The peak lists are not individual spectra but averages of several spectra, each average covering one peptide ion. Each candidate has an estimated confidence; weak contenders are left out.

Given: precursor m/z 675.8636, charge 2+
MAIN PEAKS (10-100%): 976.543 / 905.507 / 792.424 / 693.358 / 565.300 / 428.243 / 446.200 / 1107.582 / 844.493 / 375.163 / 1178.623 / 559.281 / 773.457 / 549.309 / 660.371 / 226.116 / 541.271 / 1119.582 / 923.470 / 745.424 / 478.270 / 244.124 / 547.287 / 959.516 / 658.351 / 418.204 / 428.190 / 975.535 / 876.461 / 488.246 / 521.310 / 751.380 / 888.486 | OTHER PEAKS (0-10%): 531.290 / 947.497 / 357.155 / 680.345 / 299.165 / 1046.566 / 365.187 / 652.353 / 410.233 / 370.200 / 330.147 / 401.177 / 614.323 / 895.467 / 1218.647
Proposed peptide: ATAMALVQHPVVN, very high
Share of listed intensity explained: 76%
Matched peaks: 428.243 = y4 | 565.300 = y5 | 693.358 = y6 | 792.424 = y7 | 905.507 = y8 | 976.543 = y9 | 1107.582 = y10 | 1178.623 = y11 | 244.124 = b3 | 375.163 = b4 | 446.200 = b5 | 559.281 = b6 | 658.351 = b7 | 923.470 = b9 | 1119.582 = b11 | 1218.647 = b12 | 410.233 = y4-H2O | 888.486 = y8-NH3 | 959.516 = y9-NH3 | 226.116 = b3-H2O | 357.155 = b4-H2O | 428.190 = b5-H2O | 541.271 = b6-H2O | 418.204 = a5 | 531.290 = a6 | 895.467 = a9 | 365.187 = int(VQH) | 478.270 = int(LVQH)

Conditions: Taxon: Zea mays. Fragmented using CID.